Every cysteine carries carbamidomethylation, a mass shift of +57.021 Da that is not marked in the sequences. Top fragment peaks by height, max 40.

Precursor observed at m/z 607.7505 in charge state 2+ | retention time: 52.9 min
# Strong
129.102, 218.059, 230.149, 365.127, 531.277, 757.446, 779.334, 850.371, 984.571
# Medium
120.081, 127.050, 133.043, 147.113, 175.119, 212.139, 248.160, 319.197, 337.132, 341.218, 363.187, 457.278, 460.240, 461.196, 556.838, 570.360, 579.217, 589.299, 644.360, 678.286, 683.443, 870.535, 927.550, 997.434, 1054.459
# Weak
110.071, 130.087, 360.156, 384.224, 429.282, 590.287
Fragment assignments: 175.119 -> y1, 579.217 -> y4, 678.286 -> y5, 779.334 -> y6, 850.371 -> y7, 997.434 -> y8, 1054.459 -> y9, 218.059 -> b2, 365.127 -> b3, 133.043 -> a1, 337.132 -> a3, 120.081 -> imm. F
Proposed peptide: CGFATVECDR - 0.99
Formula: C48H75N15O18S2
Calculated monoisotopic mass: 1213.4856 Da
Precursor error: +0.7 ppm
Bond coverage: 7 of 9
Neutral mass: 1213.486 Da
Order not shown by the fragments: E7-D9
Probably co-isolated: TKGGIIIPDTAK, charge 2, m/z 607.36; its peaks: 147.113 -> y1, 230.149 -> b2, 319.197 -> y3, 457.278 -> b5, 531.277 -> y5, 570.360 -> b6, 644.360 -> y6, 683.443 -> b7, 757.446 -> y7, 927.550 -> y9, 984.571 -> y10

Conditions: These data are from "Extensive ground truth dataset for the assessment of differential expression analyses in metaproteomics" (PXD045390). Digestion enzyme: trypsin. Instrument and fragmentation method: Orbitrap Exploris 480, HCD.